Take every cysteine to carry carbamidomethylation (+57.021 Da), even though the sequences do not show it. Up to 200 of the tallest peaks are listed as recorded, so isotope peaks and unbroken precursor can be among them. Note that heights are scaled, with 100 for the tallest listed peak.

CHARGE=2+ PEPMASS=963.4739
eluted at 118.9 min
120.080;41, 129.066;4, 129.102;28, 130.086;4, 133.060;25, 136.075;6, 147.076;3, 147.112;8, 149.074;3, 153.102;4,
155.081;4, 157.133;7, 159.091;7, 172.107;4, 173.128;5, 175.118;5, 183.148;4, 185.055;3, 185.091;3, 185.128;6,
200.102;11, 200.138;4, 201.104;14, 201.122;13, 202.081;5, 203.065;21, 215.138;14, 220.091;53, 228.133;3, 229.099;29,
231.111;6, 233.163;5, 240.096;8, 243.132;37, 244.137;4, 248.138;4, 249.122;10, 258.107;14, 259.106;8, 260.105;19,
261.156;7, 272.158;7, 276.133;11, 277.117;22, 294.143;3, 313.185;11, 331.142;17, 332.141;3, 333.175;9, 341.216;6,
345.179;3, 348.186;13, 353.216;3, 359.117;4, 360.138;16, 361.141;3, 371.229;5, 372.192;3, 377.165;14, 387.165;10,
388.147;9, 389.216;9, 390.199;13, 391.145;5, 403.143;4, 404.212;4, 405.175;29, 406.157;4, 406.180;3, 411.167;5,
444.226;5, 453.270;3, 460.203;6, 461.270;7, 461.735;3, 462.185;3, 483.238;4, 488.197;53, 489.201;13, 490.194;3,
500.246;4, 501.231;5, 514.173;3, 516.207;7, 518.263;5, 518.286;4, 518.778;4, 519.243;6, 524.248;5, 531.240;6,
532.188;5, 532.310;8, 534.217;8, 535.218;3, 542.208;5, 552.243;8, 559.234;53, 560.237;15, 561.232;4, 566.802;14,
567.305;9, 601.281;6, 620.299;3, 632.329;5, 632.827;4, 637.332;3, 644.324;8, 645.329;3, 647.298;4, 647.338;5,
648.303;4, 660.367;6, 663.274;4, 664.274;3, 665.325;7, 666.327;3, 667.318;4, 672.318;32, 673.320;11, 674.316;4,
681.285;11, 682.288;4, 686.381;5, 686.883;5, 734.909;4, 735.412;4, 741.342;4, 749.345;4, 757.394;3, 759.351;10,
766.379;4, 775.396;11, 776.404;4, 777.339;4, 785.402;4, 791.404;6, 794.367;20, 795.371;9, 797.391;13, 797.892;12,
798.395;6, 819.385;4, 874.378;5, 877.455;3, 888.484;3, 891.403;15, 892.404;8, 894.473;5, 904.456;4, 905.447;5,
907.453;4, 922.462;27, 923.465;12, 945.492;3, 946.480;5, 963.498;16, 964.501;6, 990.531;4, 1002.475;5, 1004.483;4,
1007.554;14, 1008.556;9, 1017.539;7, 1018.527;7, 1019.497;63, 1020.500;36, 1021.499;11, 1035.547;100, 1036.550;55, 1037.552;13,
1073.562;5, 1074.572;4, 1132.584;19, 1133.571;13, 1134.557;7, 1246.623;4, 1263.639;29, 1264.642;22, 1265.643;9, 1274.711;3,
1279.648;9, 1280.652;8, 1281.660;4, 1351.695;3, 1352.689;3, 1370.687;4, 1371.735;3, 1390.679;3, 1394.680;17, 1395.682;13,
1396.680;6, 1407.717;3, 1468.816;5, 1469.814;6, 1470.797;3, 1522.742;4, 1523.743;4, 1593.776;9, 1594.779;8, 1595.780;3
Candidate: KIEFEQFLPMMQAISN
Estimated confidence: almost certain
Mods: none
Formula: C87H136N20O25S2
Calculated monoisotopic mass: 1924.9427 Da
Precursor error: -4.9 ppm
Bond coverage: 12 of 15
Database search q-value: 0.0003
Organism: Mus musculus
Specificity: one end was not made by the enzyme
Order not shown by the fragments: K1-E3, F4-E5
Fragment ions: imm. F at 120.080; y1 at 133.060; y2-H2O at 202.081; y2-NH3 at 203.065; y2 at 220.091; int. AIS at 272.158; int. QAI at 313.185; int. MQA at 331.142; y3 at 333.175; b3-H2O at 353.216; int. PMM at 360.138; int. PMM isotope at 361.141; b3 at 371.229; int. IEF-H2O at 372.192; int. FEQ-H2O at 387.165; int. EFE-H2O at 388.147; int. QFL at 389.216; int. IEF at 390.199; int. MMQ at 391.145; y4 at 404.212; int. FEQ at 405.175; int. EFE at 406.157; int. FEQ isotope at 406.180; int. MQAI at 444.226; int. MMQA at 462.185; int. PMMQ at 488.197; int. PMMQ isotope at 489.201; int. EQFL at 518.263; int. IEFE at 519.243; int. EFEQ at 534.217; int. EFEQ isotope at 535.218; int. FEQF at 552.243; int. PMMQA at 559.234; int. PMMQA isotope at 560.237; b9(2+) at 566.802; b9(2+) isotope at 567.305; b10(2+) at 632.329; b10(2+) isotope at 632.827; b5 at 647.338; int. PMMQAI at 672.318; int. PMMQAI isotope at 673.320; b6 at 775.396; b6 isotope at 776.404; b13(2+) at 797.391; b13(2+) isotope at 797.892; b13(2+) 2nd isotope at 798.395; y8-NH3 at 874.378; y8 at 891.403; y8 isotope at 892.404; a7 at 894.473; b7-H2O at 904.456; b7 at 922.462; b7 isotope at 923.465; y9 at 1004.483; a8 at 1007.554; a8 isotope at 1008.556; b8-H2O at 1017.539; b8-NH3 at 1018.527; b8 at 1035.547; b8 isotope at 1036.550; b8 2nd isotope at 1037.552; b10-NH3 at 1246.623; b10 at 1263.639; b10 isotope at 1264.642; b10 2nd isotope at 1265.643; b11 at 1394.680; b11 isotope at 1395.682; b11 2nd isotope at 1396.680; b12 at 1522.742; b12 isotope at 1523.743; b13 at 1593.776; b13 isotope at 1594.779; b13 2nd isotope at 1595.780

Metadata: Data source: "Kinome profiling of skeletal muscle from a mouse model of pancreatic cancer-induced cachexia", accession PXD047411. Sample source (organism): Mus musculus. The study examines how pancreatic cancer-induced cachexia changes the active kinome of skeletal muscle. Mice received orthotopic pancreatic cancer cells or a sham surgery. Quadriceps muscle was collected when tumour-bearing mice showed cachexia and was profiled by kinase inhibitor bead enrichment and LC-MS/MS. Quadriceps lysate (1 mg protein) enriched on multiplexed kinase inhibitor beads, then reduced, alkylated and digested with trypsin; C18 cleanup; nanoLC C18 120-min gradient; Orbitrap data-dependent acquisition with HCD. Sample details: strain: C57BL/6J; material: quadriceps muscle; extract: multiplexed kinase inhibitor bead enrichment. Digest: trypsin. Acquired on Q Exactive HF with HCD.